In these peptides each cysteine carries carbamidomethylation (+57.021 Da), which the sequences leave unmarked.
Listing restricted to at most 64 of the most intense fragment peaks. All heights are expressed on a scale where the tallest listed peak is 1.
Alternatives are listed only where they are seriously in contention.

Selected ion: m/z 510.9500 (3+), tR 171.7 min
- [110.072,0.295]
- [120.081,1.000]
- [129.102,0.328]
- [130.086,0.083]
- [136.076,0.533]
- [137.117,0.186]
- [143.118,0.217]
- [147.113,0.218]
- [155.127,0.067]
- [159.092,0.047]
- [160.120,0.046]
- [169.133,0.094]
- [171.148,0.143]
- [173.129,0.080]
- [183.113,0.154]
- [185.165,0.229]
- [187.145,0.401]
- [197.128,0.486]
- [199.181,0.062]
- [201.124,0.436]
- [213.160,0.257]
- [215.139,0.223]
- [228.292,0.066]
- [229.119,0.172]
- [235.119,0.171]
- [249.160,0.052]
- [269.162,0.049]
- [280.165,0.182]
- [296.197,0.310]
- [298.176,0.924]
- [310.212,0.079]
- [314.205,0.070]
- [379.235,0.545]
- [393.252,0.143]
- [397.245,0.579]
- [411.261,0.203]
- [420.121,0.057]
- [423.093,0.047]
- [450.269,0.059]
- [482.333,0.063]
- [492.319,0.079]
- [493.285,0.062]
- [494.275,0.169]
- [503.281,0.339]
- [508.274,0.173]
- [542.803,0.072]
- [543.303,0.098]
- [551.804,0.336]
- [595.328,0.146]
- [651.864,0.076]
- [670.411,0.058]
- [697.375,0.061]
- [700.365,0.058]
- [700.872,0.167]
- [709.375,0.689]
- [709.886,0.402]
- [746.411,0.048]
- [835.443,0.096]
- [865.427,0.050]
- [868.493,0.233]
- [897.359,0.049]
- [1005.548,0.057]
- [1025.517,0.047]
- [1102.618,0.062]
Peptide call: LN[+0.9840]LSPHGTFLGFVK
Reliability: 99%
Modified residues: deamidation on N2
Chemical formula: C73H111N17O19
Theoretical neutral mass: 1529.8242 Da
Share of listed intensity explained: 56%
Observed mass: 1529.828 Da
Residues the ladder does not order: G7-L10, F12-V13
Explained peaks: 110.072 (imm(H)) | 120.081 (imm(F)) | 129.102 (y1-H2O) | 130.086 (y1-NH3) | 147.113 (y1) | 197.128 (y3++) | 201.124 (a2) | 229.119 (b2) | 235.119 (int PH) | 280.165 (int LSP-H2O) | 298.176 (int LSP) | 314.205 (a3) | 393.252 (y3) | 450.269 (y4) | 494.275 (y9-H2O++) | 503.281 (y9++) | 508.274 (b5-H2O) | 542.803 (y10-H2O++) | 543.303 (y10-NH3++) | 551.804 (y10++) | 595.328 (y11++) | 651.864 (y12++) | 700.365 (y13-H2O++) | 700.872 (y13-NH3++) | 709.375 (y13++) | 868.493 (y8) | 1005.548 (y9) | 1102.618 (y10)

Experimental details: Organism of origin: Homo sapiens. Proteins were proteolysed with trypsin. Tandem mass spectra were obtained by HCD.